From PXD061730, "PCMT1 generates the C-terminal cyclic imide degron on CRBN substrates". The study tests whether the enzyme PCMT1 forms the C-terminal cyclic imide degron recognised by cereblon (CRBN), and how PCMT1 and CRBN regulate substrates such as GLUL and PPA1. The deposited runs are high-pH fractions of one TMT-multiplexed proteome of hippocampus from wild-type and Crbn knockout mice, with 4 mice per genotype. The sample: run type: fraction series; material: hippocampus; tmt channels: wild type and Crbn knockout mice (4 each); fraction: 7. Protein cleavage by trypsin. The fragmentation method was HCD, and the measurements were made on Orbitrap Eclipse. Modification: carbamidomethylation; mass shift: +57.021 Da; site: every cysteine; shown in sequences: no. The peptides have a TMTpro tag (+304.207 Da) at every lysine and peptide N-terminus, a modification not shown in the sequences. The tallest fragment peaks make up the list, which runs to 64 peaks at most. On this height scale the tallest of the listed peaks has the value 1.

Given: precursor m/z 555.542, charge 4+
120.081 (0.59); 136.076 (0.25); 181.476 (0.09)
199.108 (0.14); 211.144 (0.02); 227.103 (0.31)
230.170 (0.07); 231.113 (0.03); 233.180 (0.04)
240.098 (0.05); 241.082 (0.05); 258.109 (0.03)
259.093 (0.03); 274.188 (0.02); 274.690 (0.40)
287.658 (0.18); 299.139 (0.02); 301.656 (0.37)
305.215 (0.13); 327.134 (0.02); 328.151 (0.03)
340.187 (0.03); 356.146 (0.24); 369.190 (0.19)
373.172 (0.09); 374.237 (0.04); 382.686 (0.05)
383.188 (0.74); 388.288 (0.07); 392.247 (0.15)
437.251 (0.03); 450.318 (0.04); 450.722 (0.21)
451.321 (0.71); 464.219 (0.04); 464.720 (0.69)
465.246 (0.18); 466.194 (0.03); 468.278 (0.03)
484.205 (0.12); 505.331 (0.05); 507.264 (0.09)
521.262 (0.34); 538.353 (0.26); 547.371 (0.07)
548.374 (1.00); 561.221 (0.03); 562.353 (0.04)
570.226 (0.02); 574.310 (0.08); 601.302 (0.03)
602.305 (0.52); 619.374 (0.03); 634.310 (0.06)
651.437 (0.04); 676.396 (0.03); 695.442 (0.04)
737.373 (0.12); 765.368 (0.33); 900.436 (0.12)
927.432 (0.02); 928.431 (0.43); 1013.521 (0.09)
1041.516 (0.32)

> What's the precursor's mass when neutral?
Multiplying (m/z − 1.00728) by 4 gives a neutral mass of 2218.139 Da.

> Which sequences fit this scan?
- CHYYLPEEQFPK	firm, 99%

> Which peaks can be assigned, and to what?
immonium F: 120.08
immonium Y: 136.08
PE-CO internal: 199.11
LP internal: 211.14
PE internal: 227.10
EQ-H2O internal: 240.10
EE-H2O internal: 241.08
EQ internal: 258.11
EE internal: 259.09
y2(2+): 274.69
YY-CO internal: 299.14
b2(2+): 301.66
cleaved tag: 305.22
YY internal: 327.13
LPE internal: 340.19
PEE internal: 356.15
b3(2+): 383.19
a1: 437.25
y1: 451.32
b4(2+): 464.72
b1: 465.25
PEEQ internal: 484.21
b5(2+): 521.26
y2: 548.37
a2: 574.31
b2: 602.31
b7(2+): 634.31
y3: 695.44
a3: 737.37
b3: 765.37
a4: 900.44
b4: 928.43
a5: 1013.52
b5: 1041.52

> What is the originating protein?
Sodium/potassium-transporting ATPase subunit alpha-3 (ATP1A3, P13637, Homo sapiens), residues 546 to 557; number of other genes with the same peptide: 1.

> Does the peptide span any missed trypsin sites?
Count: 0.

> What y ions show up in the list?
y1, y2 and y3.